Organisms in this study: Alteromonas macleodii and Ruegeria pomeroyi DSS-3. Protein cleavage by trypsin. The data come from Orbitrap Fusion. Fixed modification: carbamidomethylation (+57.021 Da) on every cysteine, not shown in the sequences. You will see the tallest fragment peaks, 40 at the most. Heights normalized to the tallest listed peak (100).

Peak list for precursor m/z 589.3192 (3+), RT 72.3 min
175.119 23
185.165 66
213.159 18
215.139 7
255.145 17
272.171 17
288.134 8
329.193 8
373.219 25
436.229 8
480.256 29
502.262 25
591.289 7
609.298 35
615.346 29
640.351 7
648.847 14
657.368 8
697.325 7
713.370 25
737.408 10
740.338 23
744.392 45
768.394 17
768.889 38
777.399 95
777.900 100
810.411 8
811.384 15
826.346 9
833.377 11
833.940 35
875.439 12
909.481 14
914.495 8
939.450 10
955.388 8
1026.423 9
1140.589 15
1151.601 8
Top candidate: VLQERPEGIEIETPR
Est. probability: 99%
Backbone bonds with an ion: 13 of 14 | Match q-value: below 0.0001 | From protein: Uncharacterized protein (SPOA0095, Q5LLD3) | Position in protein: 251-265 | Species: Ruegeria pomeroyi | Observed mass: 1764.936 Da | Stretches of unproven order: P6-E7
Explained peaks:
175.119 23 y1
185.165 66 a2
213.159 18 b2
215.139 7 ?
255.145 17 y2-17
272.171 17 y2
288.134 8 ?
329.193 8 ?
373.219 25 y3
436.229 8 ?
480.256 29 ?
502.262 25 y4
591.289 7 ?
609.298 35 ?
615.346 29 y5
640.351 7 ?
648.847 14 y11^2
657.368 8 ?
697.325 7 ?
713.370 25 y12^2
737.408 10 ?
740.338 23 ?
744.392 45 y6
768.394 17 y13-18^2
768.889 38 y13-17^2
777.399 95 y13^2
777.900 100 y13^2 isotope
810.411 8 ?
811.384 15 ?
826.346 9 ?
833.377 11 ?
833.940 35 y14^2
875.439 12 ?
909.481 14 b8
914.495 8 y8
939.450 10 ?
955.388 8 ?
1026.423 9 ?
1140.589 15 y10
1151.601 8 b10
Probable second peptide in the scan: LGGHAMGSDEAMESFAR [z=3] - b5 436.229, y4 480.256, y5 609.298, y6 740.338, b9 826.346, b10 955.388, b11 1026.423